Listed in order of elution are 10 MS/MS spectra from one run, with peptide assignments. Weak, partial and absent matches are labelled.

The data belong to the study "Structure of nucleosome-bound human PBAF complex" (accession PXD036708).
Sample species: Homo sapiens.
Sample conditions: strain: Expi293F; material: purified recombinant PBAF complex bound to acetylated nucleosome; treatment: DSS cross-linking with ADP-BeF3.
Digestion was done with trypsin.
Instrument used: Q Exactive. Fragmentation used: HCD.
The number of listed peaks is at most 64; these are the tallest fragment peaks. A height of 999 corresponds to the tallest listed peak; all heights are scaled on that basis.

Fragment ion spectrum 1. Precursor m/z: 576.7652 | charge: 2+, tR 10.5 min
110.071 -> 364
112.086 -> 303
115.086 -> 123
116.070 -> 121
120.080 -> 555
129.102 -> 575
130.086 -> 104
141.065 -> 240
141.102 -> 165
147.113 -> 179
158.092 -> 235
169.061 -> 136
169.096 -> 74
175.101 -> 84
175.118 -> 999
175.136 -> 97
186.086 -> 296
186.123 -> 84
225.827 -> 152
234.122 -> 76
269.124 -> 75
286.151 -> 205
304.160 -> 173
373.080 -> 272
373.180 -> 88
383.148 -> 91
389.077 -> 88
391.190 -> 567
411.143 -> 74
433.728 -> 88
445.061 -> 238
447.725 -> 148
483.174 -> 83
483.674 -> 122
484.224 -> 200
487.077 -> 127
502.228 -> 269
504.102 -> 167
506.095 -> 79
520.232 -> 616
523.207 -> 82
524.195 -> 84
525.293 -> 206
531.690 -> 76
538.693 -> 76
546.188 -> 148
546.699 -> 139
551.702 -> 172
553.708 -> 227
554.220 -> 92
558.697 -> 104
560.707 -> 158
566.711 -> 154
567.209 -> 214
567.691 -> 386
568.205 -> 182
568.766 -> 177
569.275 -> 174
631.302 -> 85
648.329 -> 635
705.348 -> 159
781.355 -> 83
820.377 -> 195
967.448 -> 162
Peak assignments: y_1 (175.118) | y_2 (304.160) | y_3 (391.190) | y_4 (520.232) | y_5 (648.329) | y_6 (820.377) | y_7 (967.448) | y_7^2 (484.224) | b_2 (186.086) | y_2-H2O (286.151) | y_3-H2O (373.180) | y_4-H2O (502.228) | y_5-NH3 (631.302) | b_2-NH3 (169.061) | a_2 (158.092) | imm(R-NH3) (112.086) | imm(F) (120.080)
Interpretation: ANFD[Carbamidomethyl]KESER [toss-up, 60%]; alternatively ANFDK[Carbamidomethyl]ESER [long shot, 15%]
The peaks do not settle the modification site.
Precursor neutral mass: 1151.516 Da

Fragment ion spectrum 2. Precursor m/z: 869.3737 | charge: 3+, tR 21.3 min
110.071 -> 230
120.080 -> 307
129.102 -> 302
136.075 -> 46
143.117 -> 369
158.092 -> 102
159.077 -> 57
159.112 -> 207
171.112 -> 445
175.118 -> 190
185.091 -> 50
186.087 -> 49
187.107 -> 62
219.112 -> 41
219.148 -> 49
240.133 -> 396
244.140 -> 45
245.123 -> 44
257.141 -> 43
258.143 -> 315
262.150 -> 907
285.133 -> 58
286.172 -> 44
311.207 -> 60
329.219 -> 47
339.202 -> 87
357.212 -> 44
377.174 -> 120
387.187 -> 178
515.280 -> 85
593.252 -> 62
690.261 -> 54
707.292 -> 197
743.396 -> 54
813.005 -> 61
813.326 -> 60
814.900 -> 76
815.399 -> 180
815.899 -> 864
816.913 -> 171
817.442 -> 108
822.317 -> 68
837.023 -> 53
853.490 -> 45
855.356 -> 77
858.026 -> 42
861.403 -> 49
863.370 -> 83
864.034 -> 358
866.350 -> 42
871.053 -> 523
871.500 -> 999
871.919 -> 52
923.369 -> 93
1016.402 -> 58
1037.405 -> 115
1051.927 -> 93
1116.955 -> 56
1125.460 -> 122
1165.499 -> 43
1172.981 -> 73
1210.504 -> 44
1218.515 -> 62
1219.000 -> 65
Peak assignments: y_1 (175.118) | y_2 (262.150) | y_3 (377.174) | y_5 (593.252) | y_6 (707.292) | y_7 (822.317) | y_8 (923.369) | y_9 (1037.405) | y_10 (1165.499) | y_15^2 (866.350) | y_18^2 (1016.402) | y_19^2 (1051.927) | y_20^2 (1125.460) | y_22^2 (1218.515) | b_2 (171.112) | b_3 (258.143) | b_4 (357.212) | b_22^2 (1172.981) | y_1-NH3 (158.092) | y_2-H2O (244.140) | y_2-NH3 (245.123) | y_6-NH3 (690.261) | y_20-NH3^2 (1116.955) | b_3-H2O (240.133) | b_4-H2O (339.202) | a_2 (143.117) | a_4 (329.219) | precursor-H2O^3 (863.370) | int(AS) (159.077) | int(SV-CO) (159.112) | int(AN) (186.087) | int(SV) (187.107) | int(FA) (219.112) | imm(F) (120.080)
Interpretation: VASVFANADKGDDEKNTDNSEDSR plus a sodium ion in place of a proton (+21.982 Da), site not determined [very likely, 90%]
Protein match: Protein polybromo-1 (PBRM1, Q86U86)
Location: 1097-1120
Precursor neutral mass: 2605.099 Da

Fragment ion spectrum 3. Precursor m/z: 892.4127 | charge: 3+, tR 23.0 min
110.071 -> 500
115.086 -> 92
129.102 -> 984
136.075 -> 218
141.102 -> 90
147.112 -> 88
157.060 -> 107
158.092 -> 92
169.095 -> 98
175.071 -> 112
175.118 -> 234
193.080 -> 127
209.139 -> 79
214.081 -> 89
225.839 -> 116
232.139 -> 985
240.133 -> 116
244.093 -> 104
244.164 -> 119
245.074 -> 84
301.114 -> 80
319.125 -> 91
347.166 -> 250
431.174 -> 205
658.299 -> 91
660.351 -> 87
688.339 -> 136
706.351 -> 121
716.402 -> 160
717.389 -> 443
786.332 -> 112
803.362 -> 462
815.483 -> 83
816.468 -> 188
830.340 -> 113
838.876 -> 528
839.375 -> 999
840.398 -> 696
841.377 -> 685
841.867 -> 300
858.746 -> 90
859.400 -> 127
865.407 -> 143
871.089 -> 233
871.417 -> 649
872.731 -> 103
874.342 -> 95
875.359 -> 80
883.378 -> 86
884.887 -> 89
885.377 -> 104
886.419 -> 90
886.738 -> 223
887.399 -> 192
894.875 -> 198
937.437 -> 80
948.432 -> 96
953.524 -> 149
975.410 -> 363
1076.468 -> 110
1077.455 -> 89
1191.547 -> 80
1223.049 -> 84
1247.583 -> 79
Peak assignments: y_1 (175.118) | y_2 (232.139) | y_3 (347.166) | y_7 (717.389) | y_9 (953.524) | y_17^2 (937.437) | b_7 (688.339) | b_9 (859.400) | y_1-NH3 (158.092) | y_23-NH3^2 (1223.049) | b_13-NH3^2 (658.299) | precursor-CH4SO^3 (871.089) | precursor-H2O^3 (886.419) | precursor-NH3^3 (886.738) | imm(H) (110.071) | precursor-CH4SO^3+i (871.417)
Interpretation: RGATNTSNGDTKENEM[Oxidation]HVGSLLN[Deamidated]GR [very likely, 85%]
Calculated mass: 2674.2365 Da
Bond coverage: 8 of 24
Protein match: AT-rich interactive domain-containing protein 2 (ARID2, Q68CP9)
Location: 1273-1297
Precursor neutral mass: 2674.216 Da

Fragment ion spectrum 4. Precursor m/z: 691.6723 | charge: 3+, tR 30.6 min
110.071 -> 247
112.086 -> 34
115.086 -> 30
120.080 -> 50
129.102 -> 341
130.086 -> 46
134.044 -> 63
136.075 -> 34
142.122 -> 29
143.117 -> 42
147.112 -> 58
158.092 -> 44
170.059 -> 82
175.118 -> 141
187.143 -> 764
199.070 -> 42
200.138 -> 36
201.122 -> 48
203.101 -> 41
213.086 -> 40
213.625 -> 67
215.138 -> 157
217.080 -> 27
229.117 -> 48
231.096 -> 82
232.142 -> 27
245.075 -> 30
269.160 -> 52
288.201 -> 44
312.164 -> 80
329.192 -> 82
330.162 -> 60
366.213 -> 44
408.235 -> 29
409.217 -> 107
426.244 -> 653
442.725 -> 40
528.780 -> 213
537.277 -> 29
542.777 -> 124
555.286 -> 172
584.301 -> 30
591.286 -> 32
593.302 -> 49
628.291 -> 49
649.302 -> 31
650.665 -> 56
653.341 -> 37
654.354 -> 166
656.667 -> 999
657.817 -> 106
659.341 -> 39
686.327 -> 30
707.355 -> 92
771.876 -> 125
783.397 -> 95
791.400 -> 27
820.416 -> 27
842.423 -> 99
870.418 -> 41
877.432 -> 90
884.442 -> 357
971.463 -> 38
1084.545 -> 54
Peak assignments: y_1 (175.118) | y_2 (232.142) | y_3 (329.192) | y_4 (426.244) | y_4^2 (213.625) | y_5 (555.286) | y_6 (654.354) | y_7 (783.397) | y_8 (884.442) | y_8^2 (442.725) | y_11^2 (657.817) | b_2 (215.138) | b_3 (330.162) | y_1-NH3 (158.092) | y_3-NH3 (312.164) | y_4-H2O (408.235) | y_4-NH3 (409.217) | y_5-H2O (537.277) | y_11-NH3^2 (649.302) | a_2 (187.143) | int(DT-H2O) (199.070) | int(AK) (200.138) | int(LD-CO) (201.122) | int(TE-CO) (203.101) | int(TE-H2O) (213.086) | int(DT) (217.080) | int(LD) (229.117) | int(TE) (231.096) | imm(R-NH3) (112.086)
Interpretation: TLDTAKEM[Carbamidomethyl]EITEVEPPGR [toss-up, 55%]; alternatively TLDTAK[Carbamidomethyl]EMEITEVEPPGR [long shot, 10%]; alternatively TLDTAKEME[Carbamidomethyl]ITEVEPPGR [long shot, 5%]
The peaks do not settle the modification site.
Precursor neutral mass: 2071.995 Da

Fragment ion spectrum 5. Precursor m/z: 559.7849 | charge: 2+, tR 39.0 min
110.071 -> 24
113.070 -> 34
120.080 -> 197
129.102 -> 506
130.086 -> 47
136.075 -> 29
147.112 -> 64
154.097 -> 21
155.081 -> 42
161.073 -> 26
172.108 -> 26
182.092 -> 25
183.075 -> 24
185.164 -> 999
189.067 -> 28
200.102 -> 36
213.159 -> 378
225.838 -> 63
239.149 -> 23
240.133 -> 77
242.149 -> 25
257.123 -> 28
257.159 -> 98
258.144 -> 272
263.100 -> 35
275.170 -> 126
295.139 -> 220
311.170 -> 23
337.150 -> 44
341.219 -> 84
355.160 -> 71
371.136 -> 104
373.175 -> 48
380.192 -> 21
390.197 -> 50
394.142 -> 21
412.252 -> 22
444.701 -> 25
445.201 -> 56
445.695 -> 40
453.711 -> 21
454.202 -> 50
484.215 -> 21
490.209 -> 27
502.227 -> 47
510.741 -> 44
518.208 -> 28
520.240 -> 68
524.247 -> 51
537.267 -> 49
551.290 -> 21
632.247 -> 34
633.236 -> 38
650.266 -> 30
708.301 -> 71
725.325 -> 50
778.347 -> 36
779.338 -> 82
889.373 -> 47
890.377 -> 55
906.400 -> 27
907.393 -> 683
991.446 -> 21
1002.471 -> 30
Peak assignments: none
Interpretation: unknown
Precursor neutral mass: 1117.555 Da

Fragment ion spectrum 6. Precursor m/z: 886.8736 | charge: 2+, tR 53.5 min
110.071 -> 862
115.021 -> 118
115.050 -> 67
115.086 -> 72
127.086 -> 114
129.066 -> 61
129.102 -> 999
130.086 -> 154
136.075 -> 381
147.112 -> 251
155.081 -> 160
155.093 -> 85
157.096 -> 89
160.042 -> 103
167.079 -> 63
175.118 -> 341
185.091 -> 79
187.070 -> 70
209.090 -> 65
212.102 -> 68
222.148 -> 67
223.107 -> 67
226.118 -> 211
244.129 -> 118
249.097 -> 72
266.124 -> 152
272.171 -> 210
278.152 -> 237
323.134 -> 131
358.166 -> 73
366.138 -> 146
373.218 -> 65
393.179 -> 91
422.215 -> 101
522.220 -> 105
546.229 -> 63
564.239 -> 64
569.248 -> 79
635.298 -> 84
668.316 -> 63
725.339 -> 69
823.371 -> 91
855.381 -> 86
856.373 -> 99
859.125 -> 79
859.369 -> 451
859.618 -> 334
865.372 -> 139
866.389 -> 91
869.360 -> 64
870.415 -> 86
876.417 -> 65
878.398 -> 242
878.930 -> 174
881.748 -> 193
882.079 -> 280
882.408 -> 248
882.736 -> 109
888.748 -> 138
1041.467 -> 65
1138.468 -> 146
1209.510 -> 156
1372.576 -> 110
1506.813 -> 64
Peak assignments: y_1 (147.112) | y_2 (278.152) | y_3 (393.179) | y_4 (522.220) | y_5 (635.298) | y_7 (823.371) | y_11 (1209.510) | y_12 (1372.576) | b_4 (564.239) | y_1-H2O (129.102) | y_1-NH3 (130.086) | b_4-H2O (546.229) | imm(Y) (136.075)
Interpretation: [Carbamyl]-NDKYAGEEGMIEDMK [likely, 75%]; alternatively NDK[Carbamyl]YAGEEGMIEDMK [long shot, 10%]
The peaks do not settle the modification site.
Protein match: Protein polybromo-1 (PBRM1, Q86U86)
Location: 577-591
Precursor neutral mass: 1771.733 Da

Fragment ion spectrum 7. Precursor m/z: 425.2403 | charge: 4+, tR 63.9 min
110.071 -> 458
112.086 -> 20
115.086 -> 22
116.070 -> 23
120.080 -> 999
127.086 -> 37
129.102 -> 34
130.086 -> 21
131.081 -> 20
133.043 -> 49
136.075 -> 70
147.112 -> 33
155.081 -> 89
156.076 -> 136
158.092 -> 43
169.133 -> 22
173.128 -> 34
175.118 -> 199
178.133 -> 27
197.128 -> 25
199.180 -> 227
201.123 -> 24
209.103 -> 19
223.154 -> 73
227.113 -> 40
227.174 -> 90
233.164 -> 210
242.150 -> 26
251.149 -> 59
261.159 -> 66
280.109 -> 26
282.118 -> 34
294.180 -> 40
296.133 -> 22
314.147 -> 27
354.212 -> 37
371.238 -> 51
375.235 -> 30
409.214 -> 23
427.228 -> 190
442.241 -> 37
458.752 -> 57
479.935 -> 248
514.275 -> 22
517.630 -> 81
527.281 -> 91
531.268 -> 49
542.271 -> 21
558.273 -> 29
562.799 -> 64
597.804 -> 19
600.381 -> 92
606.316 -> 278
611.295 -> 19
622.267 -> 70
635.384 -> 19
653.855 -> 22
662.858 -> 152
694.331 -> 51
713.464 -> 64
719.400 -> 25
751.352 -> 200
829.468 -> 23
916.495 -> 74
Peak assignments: y_1 (175.118) | y_3 (375.235) | y_5 (635.384) | y_6 (829.468) | y_7 (916.495) | y_7^2 (458.752) | y_8^2 (527.281) | y_9^2 (562.799) | y_10^2 (606.316) | y_11^2 (662.858) | y_11^3 (442.241) | y_12^2 (719.400) | y_12^3 (479.935) | y_13^3 (517.630) | b_2 (261.159) | y_1-NH3 (158.092) | y_10-NH3^2 (597.804) | y_11-H2O^2 (653.855) | a_2 (233.164) | int(LS-CO) (173.128) | int(LL-CO) (199.180) | int(LS) (201.123) | int(AH) (209.103) | int(LL) (227.174) | int(SH[Carbamidomethyl]) (282.118) | int(SAH) (296.133) | int(SH[Carbamidomethyl]FI) (542.271) | imm(H) (110.071) | imm(R-NH3) (112.086) | imm(F) (120.080)
Interpretation: FLLLSAHSH[Carbamidomethyl]FISLR [very likely, 90%]
Calculated mass: 1696.9413 Da
Bond coverage: 11 of 13
Protein match: AT-rich interactive domain-containing protein 2 (ARID2, Q68CP9)
Location: 315-328
Precursor neutral mass: 1696.932 Da

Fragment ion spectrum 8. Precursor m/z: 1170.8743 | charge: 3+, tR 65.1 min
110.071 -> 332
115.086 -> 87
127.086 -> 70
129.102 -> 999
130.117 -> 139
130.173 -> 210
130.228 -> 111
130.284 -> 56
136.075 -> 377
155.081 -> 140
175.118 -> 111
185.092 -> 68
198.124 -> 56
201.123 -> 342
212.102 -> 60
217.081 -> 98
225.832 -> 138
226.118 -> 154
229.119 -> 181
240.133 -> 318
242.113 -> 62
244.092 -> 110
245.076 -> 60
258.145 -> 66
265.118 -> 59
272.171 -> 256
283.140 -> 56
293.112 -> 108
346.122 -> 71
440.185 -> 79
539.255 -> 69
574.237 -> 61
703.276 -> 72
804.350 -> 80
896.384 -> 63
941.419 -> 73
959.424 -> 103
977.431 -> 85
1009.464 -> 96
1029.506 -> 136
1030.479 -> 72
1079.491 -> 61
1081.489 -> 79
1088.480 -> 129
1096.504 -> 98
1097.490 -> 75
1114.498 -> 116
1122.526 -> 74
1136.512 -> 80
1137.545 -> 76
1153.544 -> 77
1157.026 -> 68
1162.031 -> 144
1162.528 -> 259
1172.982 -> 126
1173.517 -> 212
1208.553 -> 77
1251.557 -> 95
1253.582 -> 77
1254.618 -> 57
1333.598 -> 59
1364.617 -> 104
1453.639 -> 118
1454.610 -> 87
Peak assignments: y_12 (1333.598) | y_19^2 (1029.506) | b_4 (440.185) | b_5 (539.255) | b_9 (896.384) | b_10 (1009.464) | b_11 (1096.504) | b_14 (1453.639) | y_9-NH3 (959.424) | b_11-NH3 (1079.491) | imm(H) (110.071)
Interpretation: TSNHVGNGEISPMEPQGTLDITQQDTAKGDQLE [toss-up, 60%]
Precursor neutral mass: 3509.601 Da

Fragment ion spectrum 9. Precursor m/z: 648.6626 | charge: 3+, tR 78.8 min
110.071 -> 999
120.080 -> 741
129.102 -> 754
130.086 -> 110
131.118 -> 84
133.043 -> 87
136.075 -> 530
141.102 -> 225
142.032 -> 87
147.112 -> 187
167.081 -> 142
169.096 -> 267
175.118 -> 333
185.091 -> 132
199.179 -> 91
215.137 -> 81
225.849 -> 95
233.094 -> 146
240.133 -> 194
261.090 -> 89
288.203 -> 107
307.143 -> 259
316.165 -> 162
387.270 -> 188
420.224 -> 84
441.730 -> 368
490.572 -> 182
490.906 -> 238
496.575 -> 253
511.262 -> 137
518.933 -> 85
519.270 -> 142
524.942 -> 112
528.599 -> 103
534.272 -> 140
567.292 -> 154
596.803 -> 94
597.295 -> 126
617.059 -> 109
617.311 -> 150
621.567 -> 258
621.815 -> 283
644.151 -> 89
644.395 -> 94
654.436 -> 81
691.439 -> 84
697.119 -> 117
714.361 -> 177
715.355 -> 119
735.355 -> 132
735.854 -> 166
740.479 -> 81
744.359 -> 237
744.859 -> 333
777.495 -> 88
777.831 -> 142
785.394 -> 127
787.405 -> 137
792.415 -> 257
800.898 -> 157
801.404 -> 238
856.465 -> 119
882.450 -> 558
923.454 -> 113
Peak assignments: none
Interpretation: no peptide assigned
Precursor neutral mass: 1942.966 Da

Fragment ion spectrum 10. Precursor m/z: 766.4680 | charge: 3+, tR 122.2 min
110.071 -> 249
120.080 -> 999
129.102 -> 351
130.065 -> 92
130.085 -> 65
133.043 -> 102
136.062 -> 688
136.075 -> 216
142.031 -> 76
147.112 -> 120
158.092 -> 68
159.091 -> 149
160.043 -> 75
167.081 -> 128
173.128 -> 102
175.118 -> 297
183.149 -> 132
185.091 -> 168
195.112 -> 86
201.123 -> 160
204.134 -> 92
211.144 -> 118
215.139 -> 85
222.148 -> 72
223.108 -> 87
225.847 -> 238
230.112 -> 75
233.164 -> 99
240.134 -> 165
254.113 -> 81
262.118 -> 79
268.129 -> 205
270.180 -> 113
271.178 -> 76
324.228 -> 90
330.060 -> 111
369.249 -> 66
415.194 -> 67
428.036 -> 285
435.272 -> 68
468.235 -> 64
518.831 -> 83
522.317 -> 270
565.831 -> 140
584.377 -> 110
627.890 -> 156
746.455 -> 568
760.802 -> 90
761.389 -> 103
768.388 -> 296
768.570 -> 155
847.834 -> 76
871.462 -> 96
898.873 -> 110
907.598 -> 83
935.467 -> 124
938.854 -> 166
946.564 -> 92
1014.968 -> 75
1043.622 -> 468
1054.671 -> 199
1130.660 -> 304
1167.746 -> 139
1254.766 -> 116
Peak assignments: y_1 (175.118) | y_3 (435.272) | y_6 (746.455) | y_8 (946.564) | y_9 (1043.622) | y_9^2 (522.317) | y_10 (1130.660) | y_10^2 (565.831) | b_3 (270.180) | b_4 (369.249) | b_9 (907.598) | b_10 (1054.671) | b_11 (1167.746) | b_11^2 (584.377) | b_12 (1254.766) | b_12^2 (627.890) | y_1-NH3 (158.092) | y_2-NH3 (271.178) | b_10-H2O^2 (518.831) | precursor-NH3^3 (760.802) | int(SP-H2O) (167.081) | int(LS-CO) (173.128) | int(PL-CO) (183.149) | int(SP) (185.091) | int(LS) (201.123) | int(PL) (211.144) | int(IT) (215.139) | int(PLL) (324.228) | imm(F) (120.080)
Interpretation: LGVVKPLLSFISPSIPITFLR [near certain, 99%]
Calculated mass: 2296.3923 Da
Bond coverage: 10 of 20
Precursor neutral mass: 2296.382 Da